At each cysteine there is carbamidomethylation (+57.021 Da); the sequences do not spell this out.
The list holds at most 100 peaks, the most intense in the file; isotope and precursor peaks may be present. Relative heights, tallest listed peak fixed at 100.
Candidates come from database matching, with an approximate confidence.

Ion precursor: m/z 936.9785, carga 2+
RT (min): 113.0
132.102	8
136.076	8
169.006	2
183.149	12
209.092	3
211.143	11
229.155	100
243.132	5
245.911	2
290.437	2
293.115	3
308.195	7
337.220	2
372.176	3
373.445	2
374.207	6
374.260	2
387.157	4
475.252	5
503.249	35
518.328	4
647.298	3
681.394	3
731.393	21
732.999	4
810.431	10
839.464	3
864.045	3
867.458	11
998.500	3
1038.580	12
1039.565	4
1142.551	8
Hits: {"IEEQFMGPPIPLYEPL": "90%"}
PTMs: none
Formula: C89H133N17O25S
Calculated monoisotopic mass: 1871.9379 Da
Organism: Sordaria macrospora
Observed mass: 1871.942 Da
Termini: one end was not made by the enzyme
Marked peaks:
- 229.155: y2
- 503.249: y4-H2O
- 731.393: y6
- 1038.580: y9
- 211.143: y2-H2O
- 1142.551: b10
- 132.102: y1
- 136.076: imm. Y
- 308.195: internal PPI
- 374.207: internal PLY
- 243.132: b2
- 518.328: internal PPIPL
- 681.394: internal PPIPLY
- 647.298: b5
- 372.176: b3

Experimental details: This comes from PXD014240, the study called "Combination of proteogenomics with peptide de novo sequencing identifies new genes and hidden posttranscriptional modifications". The specimen is from Sordaria macrospora. Sample conditions: strain: R19027 (wild type); genotype: wild type; genome: PRJNA391581; material: mycelium; time: 7 days; medium: BMM liquid medium; method: trypsin digestion, pH 8. Enzyme: trypsin.